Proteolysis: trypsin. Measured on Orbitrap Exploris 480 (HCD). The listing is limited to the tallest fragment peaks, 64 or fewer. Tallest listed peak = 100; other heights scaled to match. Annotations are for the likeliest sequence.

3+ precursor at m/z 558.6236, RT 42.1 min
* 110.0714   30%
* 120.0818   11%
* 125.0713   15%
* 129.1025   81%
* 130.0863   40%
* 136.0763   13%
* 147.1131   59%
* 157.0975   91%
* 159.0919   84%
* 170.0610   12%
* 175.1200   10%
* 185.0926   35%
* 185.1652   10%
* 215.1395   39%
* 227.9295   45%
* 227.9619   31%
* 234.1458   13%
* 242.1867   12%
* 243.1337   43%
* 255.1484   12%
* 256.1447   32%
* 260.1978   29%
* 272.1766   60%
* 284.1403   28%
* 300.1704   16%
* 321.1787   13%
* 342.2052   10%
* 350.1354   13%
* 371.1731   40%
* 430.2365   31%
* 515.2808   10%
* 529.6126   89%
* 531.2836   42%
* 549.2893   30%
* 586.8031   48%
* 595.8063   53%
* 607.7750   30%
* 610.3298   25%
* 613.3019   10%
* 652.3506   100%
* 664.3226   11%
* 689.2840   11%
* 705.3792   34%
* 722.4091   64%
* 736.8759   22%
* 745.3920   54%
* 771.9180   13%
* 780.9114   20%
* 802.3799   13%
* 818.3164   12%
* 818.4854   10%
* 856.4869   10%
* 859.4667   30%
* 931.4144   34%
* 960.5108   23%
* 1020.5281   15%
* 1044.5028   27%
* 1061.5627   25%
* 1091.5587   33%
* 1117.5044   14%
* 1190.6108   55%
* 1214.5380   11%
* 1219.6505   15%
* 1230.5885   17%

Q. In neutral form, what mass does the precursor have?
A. 1672.849 Da, which is the difference m/z − 1.00728 multiplied by 3.

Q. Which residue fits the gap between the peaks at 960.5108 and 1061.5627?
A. That is a gap of 101.0519, so it matches threonine (T) (residue mass 101.0477).

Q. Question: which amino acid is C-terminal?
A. It is lysine (K).

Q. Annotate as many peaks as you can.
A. 147.1131 is y1, 260.1978 is y2, 722.4091 is y6, 859.4667 is y7, 430.2365 is y7²⁺, 960.5108 is y8, 1061.5627 is y9, 531.2836 is y9²⁺, 1190.6108 is y10, 595.8063 is y10²⁺, 652.3506 is y11²⁺, 745.3920 is y12²⁺, 529.6126 is y13³⁺, 185.0926 is b2, 371.1731 is b3, 613.3019 is b5, 129.1025 is y1-H2O, 130.0863 is y1-NH3, 242.1867 is y2-H2O, 705.3792 is y6-NH3, 586.8031 is y10-H2O²⁺, 736.8759 is y12-NH3²⁺, 157.0975 is a2, 256.1447 is int PW-CO, 272.1766 is int WI-CO, 284.1403 is int PW, 300.1704 is int WI, 350.1354 is int GYE, 110.0714 is imm(H), 136.0763 is imm(Y), 159.0919 is imm(W)

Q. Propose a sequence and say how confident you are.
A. SPWIETTHGYELLK (prob. 0.99)
Likely interfering peptide: IEVIKASDLGVDLSSK [z=3] - 234.1458 is y2, 243.1337 is b2, 321.1787 is y3, 342.2052 is b3, 549.2893 is y5, 1020.5281 is y10, 1091.5587 is y11, 1219.6505 is y12